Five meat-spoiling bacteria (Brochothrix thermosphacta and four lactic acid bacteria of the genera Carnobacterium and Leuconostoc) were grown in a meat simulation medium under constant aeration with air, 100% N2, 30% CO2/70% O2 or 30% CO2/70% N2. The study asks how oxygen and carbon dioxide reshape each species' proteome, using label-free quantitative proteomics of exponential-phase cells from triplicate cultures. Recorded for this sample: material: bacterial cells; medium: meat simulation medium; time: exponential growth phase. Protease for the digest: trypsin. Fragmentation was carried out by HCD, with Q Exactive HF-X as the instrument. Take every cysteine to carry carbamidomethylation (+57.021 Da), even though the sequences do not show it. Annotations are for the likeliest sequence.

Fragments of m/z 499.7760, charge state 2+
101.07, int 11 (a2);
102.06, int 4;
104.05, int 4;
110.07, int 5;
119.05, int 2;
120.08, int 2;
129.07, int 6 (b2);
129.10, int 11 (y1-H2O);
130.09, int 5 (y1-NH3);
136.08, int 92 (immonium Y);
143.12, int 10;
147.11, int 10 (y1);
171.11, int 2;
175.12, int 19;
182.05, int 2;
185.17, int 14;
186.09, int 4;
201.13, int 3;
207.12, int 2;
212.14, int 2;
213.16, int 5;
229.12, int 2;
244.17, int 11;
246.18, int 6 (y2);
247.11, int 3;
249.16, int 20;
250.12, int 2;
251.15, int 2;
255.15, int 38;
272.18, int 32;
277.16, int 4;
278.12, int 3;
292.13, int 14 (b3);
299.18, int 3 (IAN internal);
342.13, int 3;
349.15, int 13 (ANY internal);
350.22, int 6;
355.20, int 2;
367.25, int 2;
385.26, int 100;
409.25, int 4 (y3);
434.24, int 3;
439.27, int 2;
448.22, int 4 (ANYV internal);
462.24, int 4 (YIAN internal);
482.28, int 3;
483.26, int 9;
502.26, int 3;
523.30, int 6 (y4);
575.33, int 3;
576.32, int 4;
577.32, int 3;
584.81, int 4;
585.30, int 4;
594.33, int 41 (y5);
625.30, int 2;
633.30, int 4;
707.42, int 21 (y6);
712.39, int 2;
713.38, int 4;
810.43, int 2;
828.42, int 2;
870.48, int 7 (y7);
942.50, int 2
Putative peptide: GAYIANYVK (prob. 99%)
Mass error: +14.2 ppm
Backbone bonds with an ion: 7 of 8
Protein's organism: Carnobacterium maltaromaticum